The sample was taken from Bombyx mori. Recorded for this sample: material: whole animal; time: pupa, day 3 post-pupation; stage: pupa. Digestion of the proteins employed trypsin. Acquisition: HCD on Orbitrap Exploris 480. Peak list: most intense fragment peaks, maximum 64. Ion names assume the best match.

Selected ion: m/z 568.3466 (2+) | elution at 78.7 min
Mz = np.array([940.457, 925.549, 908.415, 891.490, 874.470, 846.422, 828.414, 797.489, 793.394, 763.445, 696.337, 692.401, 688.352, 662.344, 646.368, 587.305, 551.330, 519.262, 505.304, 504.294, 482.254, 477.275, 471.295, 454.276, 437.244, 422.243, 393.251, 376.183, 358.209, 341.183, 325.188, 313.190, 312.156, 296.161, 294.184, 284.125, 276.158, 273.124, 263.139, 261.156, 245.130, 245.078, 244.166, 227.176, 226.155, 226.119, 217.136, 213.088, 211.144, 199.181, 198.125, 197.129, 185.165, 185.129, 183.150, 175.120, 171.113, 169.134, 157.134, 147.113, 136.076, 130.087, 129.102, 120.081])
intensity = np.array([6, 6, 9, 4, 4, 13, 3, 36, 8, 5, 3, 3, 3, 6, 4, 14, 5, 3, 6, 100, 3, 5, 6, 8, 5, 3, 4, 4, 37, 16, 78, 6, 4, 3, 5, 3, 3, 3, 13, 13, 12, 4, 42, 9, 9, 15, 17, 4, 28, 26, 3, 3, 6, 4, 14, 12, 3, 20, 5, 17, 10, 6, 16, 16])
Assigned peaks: y_1 +R = 175.12 | y_7 = 797.49 | y_8 +Q = 925.55 | b_2 +LP = 211.14 | y_8-H2O 2+ = 454.28 | a_2 = 183.15
Best hit: LPQPTTILPR - high
Calculated monoisotopic mass: 1134.6761 Da | Matched intensity: 14% | Backbone bonds with an ion: 3 of 9 | Residues the ladder does not order: L1-P2, P4-P9